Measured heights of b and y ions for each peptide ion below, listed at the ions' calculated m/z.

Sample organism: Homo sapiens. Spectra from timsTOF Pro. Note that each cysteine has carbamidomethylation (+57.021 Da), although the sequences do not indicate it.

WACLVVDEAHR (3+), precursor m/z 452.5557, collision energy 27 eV
mz = 258.124 | rel_int = 41 | assignment = b2
mz = 312.178 | rel_int = 29 | assignment = y2
mz = 383.215 | rel_int = 48 | assignment = y3
mz = 418.154 | rel_int = 26 | assignment = b3
mz = 469.756 | rel_int = 65 | assignment = y8++
mz = 512.258 | rel_int = 32 | assignment = y4
mz = 531.238 | rel_int = 32 | assignment = b4
mz = 585.290 | rel_int = 30 | assignment = y10++
mz = 627.284 | rel_int = 39 | assignment = y5
mz = 630.307 | rel_int = 38 | assignment = b5
mz = 726.353 | rel_int = 100 | assignment = y6
mz = 825.421 | rel_int = 32 | assignment = y7
mz = 938.505 | rel_int = 32 | assignment = y8

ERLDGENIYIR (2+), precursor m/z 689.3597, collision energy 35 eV
mz = 451.266 | rel_int = 34 | assignment = y3
mz = 514.262 | rel_int = 66 | assignment = b4
mz = 564.350 | rel_int = 100 | assignment = y4
mz = 571.283 | rel_int = 19 | assignment = b5
mz = 678.393 | rel_int = 46 | assignment = y5
mz = 807.436 | rel_int = 25 | assignment = y6
mz = 814.369 | rel_int = 16 | assignment = b7
mz = 864.457 | rel_int = 48 | assignment = y7
mz = 927.453 | rel_int = 38 | assignment = b8
mz = 979.484 | rel_int = 10 | assignment = y8
mz = 1090.516 | rel_int = 34 | assignment = b9
mz = 1092.568 | rel_int = 28 | assignment = y9
mz = 1203.600 | rel_int = 21 | assignment = b10

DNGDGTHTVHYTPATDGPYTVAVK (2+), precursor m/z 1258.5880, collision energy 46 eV
mz = 834.472 | rel_int = 75 | assignment = y8
mz = 1034.429 | rel_int = 79 | assignment = b10
mz = 1218.636 | rel_int = 100 | assignment = y12
mz = 1298.540 | rel_int = 27 | assignment = b12
mz = 1619.806 | rel_int = 25 | assignment = y15

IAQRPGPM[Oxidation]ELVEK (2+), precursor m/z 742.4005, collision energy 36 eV
mz = 276.155 | rel_int = 81 | assignment = y2
mz = 313.187 | rel_int = 81 | assignment = b3
mz = 375.224 | rel_int = 60 | assignment = y3
mz = 469.288 | rel_int = 63 | assignment = b4
mz = 488.308 | rel_int = 100 | assignment = y4
mz = 566.341 | rel_int = 32 | assignment = b5
mz = 617.350 | rel_int = 31 | assignment = y5
mz = 867.451 | rel_int = 15 | assignment = b8
mz = 918.460 | rel_int = 32 | assignment = y8
mz = 1015.513 | rel_int = 45 | assignment = y9
mz = 1109.577 | rel_int = 59 | assignment = b10
mz = 1171.614 | rel_int = 28 | assignment = y10
mz = 1208.646 | rel_int = 13 | assignment = b11
mz = 1337.688 | rel_int = 53 | assignment = b12

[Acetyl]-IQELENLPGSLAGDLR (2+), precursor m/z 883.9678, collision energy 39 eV
mz = 284.160 | rel_int = 13 | assignment = b2
mz = 288.203 | rel_int = 85 | assignment = y2
mz = 413.203 | rel_int = 64 | assignment = b3
mz = 460.251 | rel_int = 22 | assignment = y4
mz = 526.287 | rel_int = 57 | assignment = b4
mz = 531.289 | rel_int = 43 | assignment = y5
mz = 644.373 | rel_int = 35 | assignment = y6
mz = 655.330 | rel_int = 59 | assignment = b5
mz = 731.405 | rel_int = 24 | assignment = y7
mz = 769.373 | rel_int = 37 | assignment = b6
mz = 788.426 | rel_int = 5 | assignment = y8
mz = 882.457 | rel_int = 39 | assignment = b7
mz = 885.479 | rel_int = 100 | assignment = y9
mz = 979.509 | rel_int = 14 | assignment = b8
mz = 998.563 | rel_int = 22 | assignment = y10
mz = 1112.606 | rel_int = 33 | assignment = y11
mz = 1123.563 | rel_int = 28 | assignment = b10
mz = 1241.648 | rel_int = 12 | assignment = y12
mz = 1354.733 | rel_int = 5 | assignment = y13
mz = 1483.775 | rel_int = 5 | assignment = y14